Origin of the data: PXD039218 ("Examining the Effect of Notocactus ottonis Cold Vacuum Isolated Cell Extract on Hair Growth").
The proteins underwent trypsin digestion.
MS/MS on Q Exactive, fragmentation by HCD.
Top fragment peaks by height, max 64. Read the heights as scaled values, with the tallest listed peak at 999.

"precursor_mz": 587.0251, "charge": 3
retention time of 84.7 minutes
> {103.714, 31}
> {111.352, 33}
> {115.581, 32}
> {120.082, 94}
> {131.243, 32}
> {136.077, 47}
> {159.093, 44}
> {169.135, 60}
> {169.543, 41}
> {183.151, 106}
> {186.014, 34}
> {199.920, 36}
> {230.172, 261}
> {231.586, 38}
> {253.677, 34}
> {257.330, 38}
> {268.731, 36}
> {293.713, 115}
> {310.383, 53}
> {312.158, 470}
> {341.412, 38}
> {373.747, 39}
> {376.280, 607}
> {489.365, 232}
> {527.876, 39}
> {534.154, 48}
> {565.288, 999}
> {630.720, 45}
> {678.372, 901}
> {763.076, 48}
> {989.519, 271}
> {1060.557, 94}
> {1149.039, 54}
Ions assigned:
ion	m/z
y1	376.280
y2	489.365
y3(2+)	293.713
b3	565.288
b4	678.372
b7	989.519
b8	1060.557
int PVD	312.158
imm Y	136.077
tag ion	230.172
ID: (tmt)-GYDLPVDAIPIK(tmt) [confident]
Mods: a TMT 6/10/11-plex tag on the N-terminus and a TMT 6/10/11-plex tag on K12; Formula: C77[13C]8H137N15[15N]2O22; Calculated monoisotopic mass: 1758.0333 Da; Mass error: +11.4 ppm; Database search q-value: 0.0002; Protein match: Nebulin (Neb, A0A571BF58); Position in protein: 2521-2532; Observed mass: 1758.053 Da; Stretches of unproven order: G1-D3, P5-D7